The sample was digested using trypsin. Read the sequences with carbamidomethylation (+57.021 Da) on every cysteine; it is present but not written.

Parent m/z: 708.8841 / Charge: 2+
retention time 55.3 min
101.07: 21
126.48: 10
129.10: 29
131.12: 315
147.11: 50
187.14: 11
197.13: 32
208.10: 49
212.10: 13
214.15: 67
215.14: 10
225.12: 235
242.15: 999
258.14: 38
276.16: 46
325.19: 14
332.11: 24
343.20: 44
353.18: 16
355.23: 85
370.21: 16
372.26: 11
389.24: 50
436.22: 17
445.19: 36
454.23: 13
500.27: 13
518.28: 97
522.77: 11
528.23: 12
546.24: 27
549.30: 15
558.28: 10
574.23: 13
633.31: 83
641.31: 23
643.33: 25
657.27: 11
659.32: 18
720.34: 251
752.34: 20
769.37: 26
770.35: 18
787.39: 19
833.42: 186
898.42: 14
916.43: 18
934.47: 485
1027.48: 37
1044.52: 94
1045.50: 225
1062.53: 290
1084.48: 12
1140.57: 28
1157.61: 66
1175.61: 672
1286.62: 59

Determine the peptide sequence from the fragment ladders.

The precursor has m/z 708.8841 and charge 2+, which gives a neutral mass of 1415.754 Da.

Beginning at water plus a proton (19.018), read the y ions from the C-terminus:
y1 147.11: +128.09 = K
y2 276.16: +129.05 = E
y3 389.24: +113.08 = L/I
y4 518.28: +129.04 = E
y5 633.31: +115.03 = D
y6 720.34: +87.03 = S
y7 833.42: +113.08 = L/I
y8 934.47: +101.05 = T
y9 1062.53: +128.06 = Q
y10 1175.61: +113.08 = L/I
The whole peptide (MH+) lies 241.15 above the last y ion, matching a gap that fits L/I + Q (order open)

b series, read from the N-terminus, beginning at a proton (1.007):
b2 242.15: +241.14 = a gap that fits L/I + Q (order open)
b3 355.23: +113.08 = L/I

Putting the steps together: {241.14}LQTLSDELEK. This is not a full sequence. Read L as L or I.

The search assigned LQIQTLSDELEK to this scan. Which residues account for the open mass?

241.14 Da is LQ, whose residues add up to 241.143.
Total: 1415.751 Da calculated, 1415.754 Da from the precursor.

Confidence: 0.99
Peak annotations: 101.07: immonium Q, 129.10: y1-H2O, 147.11: y1, 187.14: TL-CO internal, 197.13: TL-H2O internal, 214.15: a2, 215.14: TL internal, 225.12: b2-NH3, 242.15: b2, 258.14: y2-H2O, 276.16: y2, 325.19: IQT-H2O internal, 332.11: SDE internal, 343.20: IQT internal, 355.23: b3, 370.21: QIQ internal, 389.24: y3, 445.19: LSDE internal, 500.27: y4-H2O, 518.28: y4, 522.77: y9-H2O++, 633.31: y5, 643.33: y11-H2O++, 720.34: y6, 833.42: y7, 934.47: y8, 1044.52: y9-H2O, 1045.50: y9-NH3, 1062.53: y9, 1157.61: y10-H2O, 1175.61: y10